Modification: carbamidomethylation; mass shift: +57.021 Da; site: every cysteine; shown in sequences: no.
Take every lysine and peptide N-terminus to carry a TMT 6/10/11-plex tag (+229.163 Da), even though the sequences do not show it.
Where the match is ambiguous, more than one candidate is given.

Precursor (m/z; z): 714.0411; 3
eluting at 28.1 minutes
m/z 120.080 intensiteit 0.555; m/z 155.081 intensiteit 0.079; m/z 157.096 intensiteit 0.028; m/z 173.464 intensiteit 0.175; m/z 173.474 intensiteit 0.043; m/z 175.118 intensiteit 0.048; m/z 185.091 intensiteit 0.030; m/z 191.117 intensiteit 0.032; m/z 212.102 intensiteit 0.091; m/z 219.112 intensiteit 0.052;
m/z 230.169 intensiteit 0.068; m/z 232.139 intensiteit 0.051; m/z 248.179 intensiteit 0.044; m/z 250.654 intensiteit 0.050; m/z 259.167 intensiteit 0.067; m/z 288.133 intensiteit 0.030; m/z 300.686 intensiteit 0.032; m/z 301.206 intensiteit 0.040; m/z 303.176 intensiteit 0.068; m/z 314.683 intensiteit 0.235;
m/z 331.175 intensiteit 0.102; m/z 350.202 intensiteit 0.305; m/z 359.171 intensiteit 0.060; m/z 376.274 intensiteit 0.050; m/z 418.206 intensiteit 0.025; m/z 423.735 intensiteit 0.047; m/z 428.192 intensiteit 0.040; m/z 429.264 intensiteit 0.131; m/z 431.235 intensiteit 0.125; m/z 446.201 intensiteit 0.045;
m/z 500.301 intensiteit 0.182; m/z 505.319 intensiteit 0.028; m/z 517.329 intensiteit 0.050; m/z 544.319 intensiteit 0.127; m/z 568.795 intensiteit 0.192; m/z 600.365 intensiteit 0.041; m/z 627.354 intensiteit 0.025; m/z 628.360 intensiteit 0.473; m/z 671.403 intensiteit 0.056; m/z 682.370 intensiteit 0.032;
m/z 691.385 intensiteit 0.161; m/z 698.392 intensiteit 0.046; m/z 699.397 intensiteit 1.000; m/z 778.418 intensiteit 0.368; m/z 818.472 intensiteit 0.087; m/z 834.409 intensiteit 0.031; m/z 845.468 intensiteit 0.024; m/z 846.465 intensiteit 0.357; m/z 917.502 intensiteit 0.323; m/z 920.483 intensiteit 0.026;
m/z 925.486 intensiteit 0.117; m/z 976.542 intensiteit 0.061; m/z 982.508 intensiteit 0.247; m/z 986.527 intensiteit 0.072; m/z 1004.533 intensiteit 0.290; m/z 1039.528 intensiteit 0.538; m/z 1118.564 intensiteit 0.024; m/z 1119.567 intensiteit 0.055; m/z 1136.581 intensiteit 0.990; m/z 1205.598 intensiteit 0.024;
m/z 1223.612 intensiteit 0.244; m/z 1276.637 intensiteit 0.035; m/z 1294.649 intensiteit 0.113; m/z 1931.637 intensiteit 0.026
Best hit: AQAQAFASPGGFSFIQAGR
Conf.: 99%
Formula: C94[13C]4H147N26[15N]O27; Monoisotopic mass: 2139.1064 Da; Error: -2.3 ppm; Share of listed intensity explained: 83%; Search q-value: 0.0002; Protein match: Uncharacterized protein (CTHT_0051150, G0SDB2); Taxon: Chaetomium thermophilum; Precursor neutral mass: 2139.101 Da
Fragment assignments: b_5 699.397; y_11 1136.581; F immonium 120.080; y_10 1039.528; b_4 628.360; y_7 778.418; b_6 846.465; b_7 917.502; b_8 1004.533; y_9 982.508; y_12 1223.612; y_11²⁺ 568.795; b_3 500.301; y_6 691.385; b_2 429.264; y_5 544.319; y_4 431.235; y_8 925.486; y_13 1294.649; internal PGG 212.102; a_6 818.472; internal PG 155.081; b_8-H2O 986.527; tag ion 230.169; y_3 303.176; a_8 976.542; internal PGGF 359.171; a_5 671.403; internal AF 219.112; y_2 232.139; y_1 175.118; internal PGGFS 446.201; a_4 600.365; b_1 301.206; y_13-H2O 1276.637; b_5-NH3 682.370; internal AF-CO 191.117; internal SP 185.091; internal SP-CO 157.096; internal AQAF 418.206; y_11-H2O 1118.564; y_12-H2O 1205.598

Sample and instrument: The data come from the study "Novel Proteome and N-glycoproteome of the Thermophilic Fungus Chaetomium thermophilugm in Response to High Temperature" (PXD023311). Species sampled: Thermochaetoides thermophila. Experimental condition: strain: CGMCC 3.17990; material: mycelium; medium: CCM medium; time: 3 days growth; temperature: 30, 50 and 55 °C mixed in one TMT set; fraction: 14. Digestion enzyme: trypsin. Instrument = Q Exactive Plus; fragmentation = HCD.